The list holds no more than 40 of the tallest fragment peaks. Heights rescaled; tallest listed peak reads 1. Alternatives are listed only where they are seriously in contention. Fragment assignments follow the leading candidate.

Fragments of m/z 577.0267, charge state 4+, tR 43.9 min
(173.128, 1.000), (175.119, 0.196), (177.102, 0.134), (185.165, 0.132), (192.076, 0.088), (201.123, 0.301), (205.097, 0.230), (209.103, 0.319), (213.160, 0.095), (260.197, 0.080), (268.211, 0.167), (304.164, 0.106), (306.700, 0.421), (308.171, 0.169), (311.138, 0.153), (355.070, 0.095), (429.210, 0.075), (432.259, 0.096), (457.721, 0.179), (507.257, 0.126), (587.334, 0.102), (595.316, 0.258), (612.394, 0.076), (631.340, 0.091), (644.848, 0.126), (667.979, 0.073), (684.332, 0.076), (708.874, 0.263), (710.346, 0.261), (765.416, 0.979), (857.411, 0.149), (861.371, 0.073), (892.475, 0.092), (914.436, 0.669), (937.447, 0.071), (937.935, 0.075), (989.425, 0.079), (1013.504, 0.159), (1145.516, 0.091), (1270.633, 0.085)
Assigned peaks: y1 = 175.119 | y3 = 432.259 | y4 = 595.316 | y5 = 710.346 | y6 = 857.411 | y6(2+) = 429.210 | y7 = 914.436 | y7(2+) = 457.721 | y8 = 1013.504 | y8(2+) = 507.257 | y16(2+) = 937.447 | b2 = 205.097 | b3 = 304.164 | b18(3+) = 667.979 | a2 = 177.102
Potential peptides:
#1 FGVQSERQDSSAVGFDYKER - 99%
Modifications: none
Mass error: +0.3 ppm
Backbone bonds with an ion: 11 of 19
From protein: Src substrate cortactin (Cttn, Q60598)
Taxon: Mus musculus
Order not fixed by the main ion series: F1-G2, S5-A12

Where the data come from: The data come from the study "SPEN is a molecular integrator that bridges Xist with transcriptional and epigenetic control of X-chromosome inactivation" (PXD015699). Species of origin: Mus musculus. enzyme=trypsin. Instrument: Q Exactive HF-X, HCD.